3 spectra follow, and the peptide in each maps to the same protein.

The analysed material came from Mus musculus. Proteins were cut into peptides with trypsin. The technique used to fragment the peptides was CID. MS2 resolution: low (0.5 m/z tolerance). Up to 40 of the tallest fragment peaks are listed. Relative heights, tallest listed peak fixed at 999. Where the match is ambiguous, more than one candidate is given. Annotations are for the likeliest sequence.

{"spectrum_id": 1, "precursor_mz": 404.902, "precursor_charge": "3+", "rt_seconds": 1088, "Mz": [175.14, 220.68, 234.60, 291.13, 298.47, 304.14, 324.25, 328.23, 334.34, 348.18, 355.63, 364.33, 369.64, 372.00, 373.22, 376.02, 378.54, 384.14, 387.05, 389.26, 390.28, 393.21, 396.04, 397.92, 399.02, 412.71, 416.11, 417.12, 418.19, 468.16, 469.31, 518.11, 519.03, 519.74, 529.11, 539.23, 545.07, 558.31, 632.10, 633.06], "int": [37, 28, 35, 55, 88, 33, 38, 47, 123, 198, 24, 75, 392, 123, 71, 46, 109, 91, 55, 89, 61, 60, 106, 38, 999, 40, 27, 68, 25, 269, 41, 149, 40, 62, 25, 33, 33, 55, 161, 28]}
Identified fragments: 175.14 -> y(1) +R | 304.14 -> y(2) +E | 417.12 -> y(3) +L | 518.11 -> y(4) +T | 632.10 -> y(5) +N | 468.16 -> b(2) +[+229.1629]-TH | 348.18 -> b(4)++ +LN | 519.74 -> b(7)++ +TLE | 418.19 -> y(3) isotope | 469.31 -> b(2) isotope | 519.03 -> y(4) isotope | 633.06 -> y(5) isotope
Peptide: [+229.1629]-THLNTLER
ID confidence: 0.99

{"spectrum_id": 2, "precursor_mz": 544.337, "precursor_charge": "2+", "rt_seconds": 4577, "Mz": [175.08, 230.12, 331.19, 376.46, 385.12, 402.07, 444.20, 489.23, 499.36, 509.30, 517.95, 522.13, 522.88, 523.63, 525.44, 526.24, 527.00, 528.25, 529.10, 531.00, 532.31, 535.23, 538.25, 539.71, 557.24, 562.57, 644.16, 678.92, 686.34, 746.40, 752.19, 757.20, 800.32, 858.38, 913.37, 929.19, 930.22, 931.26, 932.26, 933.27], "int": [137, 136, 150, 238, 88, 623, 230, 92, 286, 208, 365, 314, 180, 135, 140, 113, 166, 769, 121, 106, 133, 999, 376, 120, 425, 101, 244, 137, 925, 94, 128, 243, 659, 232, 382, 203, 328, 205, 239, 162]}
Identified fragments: 175.08 -> y(1) +R | 402.07 -> y(3) +NL | 644.16 -> y(5) +LE | 757.20 -> y(6) +L | 331.19 -> b(1) +[+229.1629]-T | 444.20 -> b(2) +L | 557.24 -> b(3) +L | 686.34 -> b(4) +E | 800.32 -> b(5) +N | 913.37 -> b(6) +L | 385.12 -> y(3)-NH3 | 535.23 -> precursor-H2O++
Peptide: [+229.1629]-TLLENLR
ID confidence: 0.99

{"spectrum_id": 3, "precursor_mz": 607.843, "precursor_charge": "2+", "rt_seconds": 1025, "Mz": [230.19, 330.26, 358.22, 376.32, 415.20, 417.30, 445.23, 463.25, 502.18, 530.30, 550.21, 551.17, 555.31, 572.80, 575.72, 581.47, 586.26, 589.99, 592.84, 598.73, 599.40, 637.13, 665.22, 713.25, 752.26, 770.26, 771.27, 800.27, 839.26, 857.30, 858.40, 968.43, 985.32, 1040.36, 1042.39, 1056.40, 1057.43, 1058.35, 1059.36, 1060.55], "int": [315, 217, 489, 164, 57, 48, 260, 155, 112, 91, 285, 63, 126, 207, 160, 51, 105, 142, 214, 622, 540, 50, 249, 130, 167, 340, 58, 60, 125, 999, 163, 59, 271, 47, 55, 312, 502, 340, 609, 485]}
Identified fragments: 463.25 -> y(2) +SK[+229.1629] | 550.21 -> y(3) +S | 713.25 -> y(4) +Y | 770.26 -> y(5) +G | 857.30 -> y(6) +S | 502.18 -> b(3) +[+229.1629]-QSG | 665.22 -> b(4) +Y | 752.26 -> b(5) +S | 839.26 -> b(6) +S | 330.26 -> a(1) | 417.30 -> a(2) | 358.22 -> b(1) or y(1)-H2O | 445.23 -> b(2) or y(2)-H2O | 598.73 -> precursor-H2O++ | 551.17 -> y(3) isotope | 771.27 -> y(5) isotope | 858.40 -> y(6) isotope
Peptide: [+229.1629]-QSGYSSK[+229.1629]
ID confidence: 0.99

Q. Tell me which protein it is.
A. Unconventional myosin-IXa (Myo9a, Q8C170).